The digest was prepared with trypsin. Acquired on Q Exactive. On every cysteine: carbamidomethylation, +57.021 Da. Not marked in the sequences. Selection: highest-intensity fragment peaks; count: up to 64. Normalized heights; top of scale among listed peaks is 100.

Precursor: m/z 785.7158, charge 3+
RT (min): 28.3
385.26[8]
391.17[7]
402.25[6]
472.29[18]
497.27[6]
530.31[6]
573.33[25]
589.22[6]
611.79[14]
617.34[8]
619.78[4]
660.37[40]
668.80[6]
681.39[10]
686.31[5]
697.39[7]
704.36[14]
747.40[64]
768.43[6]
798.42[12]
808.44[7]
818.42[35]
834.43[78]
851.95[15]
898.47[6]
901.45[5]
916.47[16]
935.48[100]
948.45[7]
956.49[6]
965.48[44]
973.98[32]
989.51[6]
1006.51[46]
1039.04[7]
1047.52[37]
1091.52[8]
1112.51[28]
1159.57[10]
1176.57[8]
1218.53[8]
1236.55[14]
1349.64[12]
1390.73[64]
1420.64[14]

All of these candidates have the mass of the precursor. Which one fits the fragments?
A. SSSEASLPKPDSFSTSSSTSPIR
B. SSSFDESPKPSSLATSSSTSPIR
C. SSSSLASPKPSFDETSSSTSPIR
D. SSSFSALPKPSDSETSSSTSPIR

B, which is SSSFDESPKPSSLATSSSTSPIR.

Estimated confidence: 99%
Fragment ions: y4 at 472.29, int(PKPSS) at 497.27, y5 at 573.33, y6 at 660.37, y7 at 747.40, y16(2+) at 808.44, y8 at 834.43, y17(2+) at 851.95, y18(2+) at 916.47, y9 at 935.48, y19-17(2+) at 965.48, y19(2+) at 973.98, y10-17 at 989.51, y10 at 1006.51, y20(2+) at 1047.52, b12-18 at 1218.53, b12 at 1236.55, b13 at 1349.64, y14 at 1390.73, b14 at 1420.64